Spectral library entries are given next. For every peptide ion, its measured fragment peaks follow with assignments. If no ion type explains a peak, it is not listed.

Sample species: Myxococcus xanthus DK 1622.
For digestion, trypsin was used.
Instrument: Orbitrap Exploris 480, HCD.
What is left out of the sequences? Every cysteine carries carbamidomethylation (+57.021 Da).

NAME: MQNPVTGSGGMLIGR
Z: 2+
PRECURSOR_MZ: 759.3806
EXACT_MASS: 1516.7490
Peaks
260.107/692 b2
298.178/46 PVT internal
311.171/128 NPV internal
345.224/73 y3
357.120/103 b3-NH3
374.150/397 b3
412.222/45 NPVT internal
458.313/58 y4
471.207/40 b4
553.245/56 b5-NH3
572.811/210 y12 2+
629.836/102 y13 2+
646.375/54 y6
671.322/47 b6
703.393/171 y7
790.424/161 y8
847.446/492 y9
948.494/683 y10
1047.566/119 y11
1144.614/999 y12
1258.658/393 y13
Conf.: 0.99